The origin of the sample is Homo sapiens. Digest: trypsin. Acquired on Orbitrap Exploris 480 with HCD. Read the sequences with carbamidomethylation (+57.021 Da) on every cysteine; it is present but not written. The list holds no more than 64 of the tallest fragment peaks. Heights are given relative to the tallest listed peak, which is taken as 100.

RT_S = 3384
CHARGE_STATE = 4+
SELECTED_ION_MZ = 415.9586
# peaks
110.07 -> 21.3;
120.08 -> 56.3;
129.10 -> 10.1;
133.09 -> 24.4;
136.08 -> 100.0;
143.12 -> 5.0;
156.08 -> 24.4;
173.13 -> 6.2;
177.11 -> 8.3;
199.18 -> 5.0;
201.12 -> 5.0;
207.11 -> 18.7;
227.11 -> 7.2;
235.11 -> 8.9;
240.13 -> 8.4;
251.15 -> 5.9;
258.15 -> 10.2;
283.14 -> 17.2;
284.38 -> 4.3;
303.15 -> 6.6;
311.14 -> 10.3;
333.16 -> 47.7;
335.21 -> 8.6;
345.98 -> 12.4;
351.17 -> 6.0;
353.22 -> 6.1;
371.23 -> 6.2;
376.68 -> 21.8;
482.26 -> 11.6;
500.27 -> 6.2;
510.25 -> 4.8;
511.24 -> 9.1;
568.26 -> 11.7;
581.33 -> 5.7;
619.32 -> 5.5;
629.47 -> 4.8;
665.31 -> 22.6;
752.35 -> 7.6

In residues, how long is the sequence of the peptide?
14 residues.

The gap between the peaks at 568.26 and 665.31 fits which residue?
The observed gap, 97.05, agrees with the residue mass of proline (P), 97.05.

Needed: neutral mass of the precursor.
Applying (m/z − 1.00728) × 4 yields 1659.805 Da.

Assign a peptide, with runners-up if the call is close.
EKLEVYFSPGHFAH
P(correct): 99%

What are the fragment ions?
110.07 is immonium H; 120.08 is immonium F; 136.08 is immonium Y; 156.08 is y1; 177.11 is b3-H2O²⁺; 207.11 is FS-CO internal; 227.11 is y2; 235.11 is FS internal; 240.13 is b2-H2O; 258.15 is b2; 283.14 is YF-CO internal; 311.14 is YF internal; 333.16 is y6²⁺; 353.22 is b3-H2O; 371.23 is b3; 376.68 is y7²⁺; 482.26 is b4-H2O; 500.27 is b4; 510.25 is PGHFA internal; 511.24 is y4; 568.26 is y5; 581.33 is b5-H2O; 665.31 is y6; 752.35 is y7

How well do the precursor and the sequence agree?
The error is +0.5 ppm, given a calculated m/z of 415.9584.

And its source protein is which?
Lysophospholipase D GDPD3 (GDPD3, Q7L5L3), residues 113 to 126.

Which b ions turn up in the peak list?
b2, b3 and b4.

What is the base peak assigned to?
Peak m/z 136.08 -> immonium Y: the immonium ion of tyrosine.